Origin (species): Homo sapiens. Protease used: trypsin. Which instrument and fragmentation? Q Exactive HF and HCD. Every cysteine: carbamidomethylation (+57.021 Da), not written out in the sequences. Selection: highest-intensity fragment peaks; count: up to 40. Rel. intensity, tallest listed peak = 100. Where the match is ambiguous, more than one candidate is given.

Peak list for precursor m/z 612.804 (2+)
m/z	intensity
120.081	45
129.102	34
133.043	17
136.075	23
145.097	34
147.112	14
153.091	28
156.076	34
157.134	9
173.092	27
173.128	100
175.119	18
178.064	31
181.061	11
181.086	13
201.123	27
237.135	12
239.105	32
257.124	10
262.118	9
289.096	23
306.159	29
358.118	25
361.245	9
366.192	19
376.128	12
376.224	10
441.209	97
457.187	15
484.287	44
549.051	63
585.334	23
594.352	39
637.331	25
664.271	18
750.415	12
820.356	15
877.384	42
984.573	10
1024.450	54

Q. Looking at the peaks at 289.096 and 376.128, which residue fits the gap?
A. Gap of 87.032 observed, consistent with residue mass 87.032 for serine (S).

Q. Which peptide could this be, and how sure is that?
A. CQSVLPVPSTH [confident, 99%]

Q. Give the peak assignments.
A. 156.076: y1; 257.124: y2; 441.209: y4; 637.331: y6; 750.415: y7; 289.096: b2; 376.128: b3; 358.118: b3-H2O; 457.187: b4-H2O; 133.043: a1

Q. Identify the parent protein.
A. cGMP-dependent protein kinase 1 (PRKG1, Q13976), residues 43 to 53.

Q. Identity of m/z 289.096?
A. The ion b2 gives the peak at m/z 289.096; it corresponds to the first 2 residues (CQ), charge 1+.

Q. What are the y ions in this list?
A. y1, y2, y4, y6 and y7.